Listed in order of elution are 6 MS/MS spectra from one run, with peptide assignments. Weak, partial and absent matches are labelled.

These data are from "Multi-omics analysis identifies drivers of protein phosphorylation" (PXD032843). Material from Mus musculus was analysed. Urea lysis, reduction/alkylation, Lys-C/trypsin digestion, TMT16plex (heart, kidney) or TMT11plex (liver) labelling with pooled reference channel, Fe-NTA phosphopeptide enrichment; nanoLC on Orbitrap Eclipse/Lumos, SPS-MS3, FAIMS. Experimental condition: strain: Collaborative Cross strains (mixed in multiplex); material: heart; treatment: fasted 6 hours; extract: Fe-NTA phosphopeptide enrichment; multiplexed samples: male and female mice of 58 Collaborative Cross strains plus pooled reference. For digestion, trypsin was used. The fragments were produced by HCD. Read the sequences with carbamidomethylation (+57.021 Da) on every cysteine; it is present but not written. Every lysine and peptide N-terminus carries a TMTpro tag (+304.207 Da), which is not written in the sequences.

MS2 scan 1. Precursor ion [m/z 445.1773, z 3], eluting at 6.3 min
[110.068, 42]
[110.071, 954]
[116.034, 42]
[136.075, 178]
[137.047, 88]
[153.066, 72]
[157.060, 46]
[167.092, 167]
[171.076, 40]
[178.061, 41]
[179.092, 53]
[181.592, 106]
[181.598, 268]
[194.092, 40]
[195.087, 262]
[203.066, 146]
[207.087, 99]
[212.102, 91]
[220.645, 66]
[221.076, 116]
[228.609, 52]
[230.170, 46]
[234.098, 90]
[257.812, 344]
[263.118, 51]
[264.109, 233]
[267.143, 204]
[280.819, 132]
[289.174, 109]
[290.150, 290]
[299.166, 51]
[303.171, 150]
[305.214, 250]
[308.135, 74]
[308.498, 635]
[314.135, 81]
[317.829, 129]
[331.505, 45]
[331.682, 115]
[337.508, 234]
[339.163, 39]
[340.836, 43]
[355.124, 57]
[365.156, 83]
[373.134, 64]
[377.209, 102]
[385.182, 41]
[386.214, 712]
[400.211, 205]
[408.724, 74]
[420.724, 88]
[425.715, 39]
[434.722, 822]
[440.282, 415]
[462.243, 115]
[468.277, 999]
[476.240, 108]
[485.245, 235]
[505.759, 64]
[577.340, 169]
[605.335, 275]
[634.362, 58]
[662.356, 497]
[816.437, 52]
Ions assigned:
- 221.076: y2 +SD
- 468.277: b1 +Y
- 605.335: b2 +H
- 303.171: b2++
- 662.356: b3 +G
- 331.682: b3++
- 400.211: b4++ +H
- 116.034: y1-H2O
- 203.066: y2-H2O
- 434.722: b5-H3PO4++
- 440.282: a1
- 577.340: a2
- 634.362: a3
- 167.092: internal HG-CO
- 195.087: internal HG
- 110.071: Imm-H
- 136.075: Imm-Y
- 305.214: intact tag
Candidate peptides: {"YHGHS[Phospho]M[Oxidation]SD": "very likely"}
Mods: phosphorylation on S5 and oxidation on M6
Precursor error: -2.2 ppm
Bonds covered: 5 of 7

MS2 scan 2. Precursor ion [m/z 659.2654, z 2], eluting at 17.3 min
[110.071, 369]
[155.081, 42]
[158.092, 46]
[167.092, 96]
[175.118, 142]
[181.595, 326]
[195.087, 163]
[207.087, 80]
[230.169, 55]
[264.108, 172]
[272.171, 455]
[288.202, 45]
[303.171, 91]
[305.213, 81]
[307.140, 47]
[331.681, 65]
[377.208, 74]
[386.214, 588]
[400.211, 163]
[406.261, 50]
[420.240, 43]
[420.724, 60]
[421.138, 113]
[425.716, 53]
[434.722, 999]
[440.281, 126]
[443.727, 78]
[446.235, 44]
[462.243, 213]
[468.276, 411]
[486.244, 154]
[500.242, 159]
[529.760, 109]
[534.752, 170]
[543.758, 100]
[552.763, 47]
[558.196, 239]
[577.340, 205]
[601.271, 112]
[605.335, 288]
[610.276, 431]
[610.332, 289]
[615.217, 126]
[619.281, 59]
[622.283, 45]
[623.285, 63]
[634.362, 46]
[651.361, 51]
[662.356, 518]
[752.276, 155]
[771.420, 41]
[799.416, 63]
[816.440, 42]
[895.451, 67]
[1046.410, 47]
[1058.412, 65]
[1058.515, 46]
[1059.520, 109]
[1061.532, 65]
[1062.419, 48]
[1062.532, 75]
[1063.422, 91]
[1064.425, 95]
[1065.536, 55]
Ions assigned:
- 468.276: b1 +Y
- 605.335: b2 +H
- 662.356: b3 +G
- 799.416: b4 +H
- 400.211: b4++
- 421.138: y4-H3PO4
- 558.196: y5-H3PO4
- 615.217: y6-H3PO4
- 752.276: y7-H3PO4
- 434.722: b5-H3PO4++
- 500.242: b6-H3PO4++
- 543.758: b7-H3PO4++
- 440.281: a1
- 577.340: a2
- 634.362: a3
- 771.420: a4
- 610.276: prec-H3PO4++
- 167.092: internal HG-CO
- 195.087: internal HG
- 110.071: Imm-H
- 305.213: intact tag
Candidate peptides: {"YHGHS[Phospho]MSD": "very likely", "YHGHSMS[Phospho]D": "long shot"}
The site of the modification is ambiguous.
Mods: phosphorylation on S5
Precursor error: -1.4 ppm
Bonds covered: 4 of 7

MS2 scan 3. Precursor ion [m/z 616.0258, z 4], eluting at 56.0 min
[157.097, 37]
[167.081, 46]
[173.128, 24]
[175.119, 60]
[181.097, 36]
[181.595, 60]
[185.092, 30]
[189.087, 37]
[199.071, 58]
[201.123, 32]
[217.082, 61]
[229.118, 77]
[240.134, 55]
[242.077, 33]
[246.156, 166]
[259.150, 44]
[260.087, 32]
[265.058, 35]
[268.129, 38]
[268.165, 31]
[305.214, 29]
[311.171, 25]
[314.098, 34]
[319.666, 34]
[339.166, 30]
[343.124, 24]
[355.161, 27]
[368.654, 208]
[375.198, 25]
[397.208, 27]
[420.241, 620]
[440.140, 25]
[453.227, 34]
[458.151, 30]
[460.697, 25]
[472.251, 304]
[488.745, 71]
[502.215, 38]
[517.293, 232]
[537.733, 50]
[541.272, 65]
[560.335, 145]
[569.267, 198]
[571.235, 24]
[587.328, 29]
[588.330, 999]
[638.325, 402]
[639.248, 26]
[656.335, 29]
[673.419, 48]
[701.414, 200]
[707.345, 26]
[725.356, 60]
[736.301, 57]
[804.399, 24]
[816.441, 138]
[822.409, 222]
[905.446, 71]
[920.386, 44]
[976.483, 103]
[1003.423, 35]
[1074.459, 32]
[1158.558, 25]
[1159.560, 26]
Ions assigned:
- 175.119: y1 +R
- 246.156: y2 +A
- 375.198: y3 +E
- 472.251: y4 +P
- 639.248: y5 +S[Phospho]
- 736.301: y6 +P
- 368.654: y6++
- 920.386: y8 +PS
- 460.697: y8++
- 420.241: b1 +D
- 517.293: b2 +P
- 588.330: b3 +A
- 701.414: b4 +L
- 816.441: b5 +D
- 541.272: y5-H3PO4
- 638.325: y6-H3PO4
- 319.666: y6-H3PO4++
- 725.356: y7-H3PO4
- 822.409: y8-H3PO4
- 1003.423: y9-H2O
- 502.215: y9-H2O++
- 1074.459: y10-H2O
- 537.733: y10-H2O++
- 1158.558: b9-H3PO4
- 560.335: a3
- 673.419: a4
- 157.097: internal PS-CO
- 167.081: internal PS-H2O
- 185.092: internal PS
- 189.087: internal DT-CO
- 199.071: internal DT-H2O
- 201.123: internal LD-CO
- 217.082: internal DT
- 229.118: internal LD
- 265.058: internal PS[Phospho]
- 397.208: internal PALD
- 305.214: intact tag
- 1159.560: b9-H3PO4 M+1
Candidate peptides: {"DPALDTN[Deamidated]GS[Phospho]LATPSPS[Phospho]PEAR": "likely", "DPALDTNGSLAT[Phospho]PSPS[Phospho]PEAR with an M+1 precursor": "long shot"}

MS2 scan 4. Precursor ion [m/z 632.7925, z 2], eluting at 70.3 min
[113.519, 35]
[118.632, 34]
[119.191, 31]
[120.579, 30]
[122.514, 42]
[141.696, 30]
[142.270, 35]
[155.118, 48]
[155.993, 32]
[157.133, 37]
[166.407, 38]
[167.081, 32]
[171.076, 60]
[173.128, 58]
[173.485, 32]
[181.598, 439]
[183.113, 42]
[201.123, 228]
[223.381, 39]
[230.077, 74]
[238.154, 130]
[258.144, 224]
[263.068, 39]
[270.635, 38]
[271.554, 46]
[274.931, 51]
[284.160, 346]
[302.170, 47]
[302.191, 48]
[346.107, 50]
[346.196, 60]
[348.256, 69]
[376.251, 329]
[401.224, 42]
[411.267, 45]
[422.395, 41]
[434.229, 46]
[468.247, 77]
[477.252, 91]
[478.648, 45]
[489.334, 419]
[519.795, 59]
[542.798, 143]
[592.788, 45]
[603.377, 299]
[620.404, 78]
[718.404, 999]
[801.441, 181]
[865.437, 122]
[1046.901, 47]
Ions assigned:
- 376.251: b1 +A
- 489.334: b2 +L
- 603.377: b3 +N
- 718.404: b4 +D
- 865.437: b5 +M[Oxidation]
- 201.123: y2-H3PO4
- 302.170: y3-H3PO4
- 801.441: b5-CH4SO
- 348.256: a1
- 230.077: internal ND
- 263.068: internal DM[Oxidation]
Candidate peptides: {"ALNDM[Oxidation]TS[Phospho]I": "very likely", "ALNDM[Oxidation]T[Phospho]SI": "long shot"}
The site of the modification is ambiguous.
Mods: oxidation on M5 and phosphorylation on S7
Precursor error: -3.0 ppm
Bonds covered: 5 of 7

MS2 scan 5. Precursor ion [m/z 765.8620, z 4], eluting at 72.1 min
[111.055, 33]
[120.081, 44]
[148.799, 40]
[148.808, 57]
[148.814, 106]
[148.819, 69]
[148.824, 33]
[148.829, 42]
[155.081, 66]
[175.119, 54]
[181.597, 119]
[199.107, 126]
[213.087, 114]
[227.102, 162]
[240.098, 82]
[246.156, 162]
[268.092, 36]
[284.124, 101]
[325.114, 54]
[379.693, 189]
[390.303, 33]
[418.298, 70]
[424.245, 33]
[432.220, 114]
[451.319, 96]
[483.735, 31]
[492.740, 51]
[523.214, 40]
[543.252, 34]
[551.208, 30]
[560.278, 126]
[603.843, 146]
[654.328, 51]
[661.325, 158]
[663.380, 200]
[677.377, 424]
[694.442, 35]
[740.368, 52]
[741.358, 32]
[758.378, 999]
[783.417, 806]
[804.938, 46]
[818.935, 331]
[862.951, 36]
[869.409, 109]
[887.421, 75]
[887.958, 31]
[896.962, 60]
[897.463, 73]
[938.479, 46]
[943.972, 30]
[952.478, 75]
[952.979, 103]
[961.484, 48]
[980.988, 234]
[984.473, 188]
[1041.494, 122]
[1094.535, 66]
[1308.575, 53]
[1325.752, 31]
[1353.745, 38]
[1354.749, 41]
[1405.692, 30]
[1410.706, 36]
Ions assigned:
- 175.119: y1 +R
- 246.156: y2 +A
- 432.220: y4 +GE
- 560.278: y5 +Q
- 661.325: y6 +T
- 758.378: y7 +P
- 379.693: y7++
- 887.421: y8 +E
- 984.473: y9 +P
- 492.740: y9++
- 1041.494: y10 +G
- 418.298: b1 +I
- 603.843: b8++
- 1353.745: b9 +F
- 677.377: b9++
- 783.417: b11++ +PD
- 818.935: b12++ +A
- 543.252: y5-NH3
- 740.368: y7-H2O
- 869.409: y8-H2O
- 483.735: y9-H2O++
- 896.962: b14-H3PO4++
- 961.484: b15-H3PO4++
- 390.303: a1
- 1325.752: a9
- 155.081: internal GP
- 199.107: internal PT
- 213.087: internal PD
- 227.102: internal PE
- 284.124: internal PDA
- 120.081: Imm-F
- 897.463: b14-H3PO4++ M+1
- 1354.749: b9 M+1
Candidate peptides: {"IVERPYSGFPDASS[Phospho]EGPEPTQGEAR": "toss-up", "IVERPYSGFPDAS[Phospho]SEGPEPTQGEAR": "toss-up"}
The site of the modification is ambiguous.

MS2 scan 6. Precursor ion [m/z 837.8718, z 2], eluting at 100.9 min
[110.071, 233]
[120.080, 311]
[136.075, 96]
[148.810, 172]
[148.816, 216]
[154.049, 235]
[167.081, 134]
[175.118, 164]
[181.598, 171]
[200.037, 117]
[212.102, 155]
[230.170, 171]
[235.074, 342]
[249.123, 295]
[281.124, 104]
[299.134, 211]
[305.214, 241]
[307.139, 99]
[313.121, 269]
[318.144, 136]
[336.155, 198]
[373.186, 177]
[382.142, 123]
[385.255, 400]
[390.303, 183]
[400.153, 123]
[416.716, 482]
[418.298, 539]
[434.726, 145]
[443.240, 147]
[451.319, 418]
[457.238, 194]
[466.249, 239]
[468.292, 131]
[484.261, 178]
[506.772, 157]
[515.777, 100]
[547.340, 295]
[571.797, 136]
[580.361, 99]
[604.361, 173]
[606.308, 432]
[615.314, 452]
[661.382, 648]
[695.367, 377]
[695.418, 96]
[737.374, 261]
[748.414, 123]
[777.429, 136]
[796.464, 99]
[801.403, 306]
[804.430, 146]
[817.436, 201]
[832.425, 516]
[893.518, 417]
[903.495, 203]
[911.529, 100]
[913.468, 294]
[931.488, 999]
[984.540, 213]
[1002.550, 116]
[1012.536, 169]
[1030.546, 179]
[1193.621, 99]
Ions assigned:
- 313.121: y2 +M[Oxidation]F
- 400.153: y3 +S
- 418.298: b1 +I
- 547.340: b2 +E
- 604.361: b3 +G
- 661.382: b4 +G
- 748.414: b5 +S
- 249.123: y2-CH4SO
- 336.155: y3-CH4SO
- 382.142: y3-H2O
- 817.436: b6-H3PO4
- 1030.546: b8-H3PO4
- 390.303: a1
- 120.080: Imm-F
- 305.214: intact tag
Candidate peptides: {"IEGGSS[Phospho]NVFSM[Oxidation]F": "near certain"}
Mods: phosphorylation on S6 and oxidation on M11
Precursor error: -2.5 ppm
Bonds covered: 7 of 11